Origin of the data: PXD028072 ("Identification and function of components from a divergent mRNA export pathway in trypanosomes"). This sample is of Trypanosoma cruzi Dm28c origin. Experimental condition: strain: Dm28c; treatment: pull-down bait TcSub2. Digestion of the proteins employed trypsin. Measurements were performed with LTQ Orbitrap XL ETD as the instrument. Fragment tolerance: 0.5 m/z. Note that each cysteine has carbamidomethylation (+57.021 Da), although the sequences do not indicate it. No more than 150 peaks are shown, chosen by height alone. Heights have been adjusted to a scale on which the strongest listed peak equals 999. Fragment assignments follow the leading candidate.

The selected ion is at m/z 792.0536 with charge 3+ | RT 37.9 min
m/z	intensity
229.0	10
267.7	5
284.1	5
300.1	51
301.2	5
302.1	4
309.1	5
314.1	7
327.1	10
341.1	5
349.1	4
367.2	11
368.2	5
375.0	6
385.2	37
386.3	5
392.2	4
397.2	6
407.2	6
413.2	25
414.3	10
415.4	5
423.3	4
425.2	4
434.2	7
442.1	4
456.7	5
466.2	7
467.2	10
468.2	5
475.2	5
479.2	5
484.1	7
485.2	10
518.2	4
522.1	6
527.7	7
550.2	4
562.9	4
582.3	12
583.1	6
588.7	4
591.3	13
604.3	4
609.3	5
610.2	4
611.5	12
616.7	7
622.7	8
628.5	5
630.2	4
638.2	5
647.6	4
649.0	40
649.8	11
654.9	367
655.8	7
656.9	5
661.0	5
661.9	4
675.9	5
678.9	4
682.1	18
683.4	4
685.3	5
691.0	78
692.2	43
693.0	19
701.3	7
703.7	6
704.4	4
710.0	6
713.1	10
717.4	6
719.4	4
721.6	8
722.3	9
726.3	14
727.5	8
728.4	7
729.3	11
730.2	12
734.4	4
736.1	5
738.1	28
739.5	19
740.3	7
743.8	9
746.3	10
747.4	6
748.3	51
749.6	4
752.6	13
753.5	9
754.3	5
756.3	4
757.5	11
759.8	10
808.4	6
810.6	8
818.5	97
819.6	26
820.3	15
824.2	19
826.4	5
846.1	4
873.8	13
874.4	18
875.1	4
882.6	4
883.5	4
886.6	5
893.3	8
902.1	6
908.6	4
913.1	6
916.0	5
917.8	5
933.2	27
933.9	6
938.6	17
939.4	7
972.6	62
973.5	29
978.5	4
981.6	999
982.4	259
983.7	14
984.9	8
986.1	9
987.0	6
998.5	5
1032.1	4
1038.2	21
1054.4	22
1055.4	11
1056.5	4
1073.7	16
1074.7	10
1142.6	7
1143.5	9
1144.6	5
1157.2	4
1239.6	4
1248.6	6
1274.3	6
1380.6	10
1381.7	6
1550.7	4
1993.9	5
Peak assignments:
1054.4 → y9
691.0 → y12^2+ +PTQ
818.5 → y15^2+ +SPA
933.2 → y17^2+ +TQ
981.6 → y18^2+ +P
654.9 → y18^3+
1038.2 → y19^2+ +I
300.1 → b3 +VEA
413.2 → b4 +I
972.6 → y18-H2O^2+
385.2 → a4
1055.4 → y9 M+1
Putative peptide: VEAIPTQSPAPTQPHPNSDMTR (0.99)
Modified residues: none
Chemical formula: C100H160N30O35S
Calculated monoisotopic mass: 2373.1383 Da
Backbone bonds with an ion: 6 of 21
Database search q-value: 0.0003
Source protein: ATP-dependent Clp protease subunit (TCDM_12171, V5AYJ4)
Protein positions: 68-89
Observed mass: 2373.139 Da
Residues whose order the peaks leave open: V1-A3, T6-Q7, S8-A10, P11-Q13, P14-R22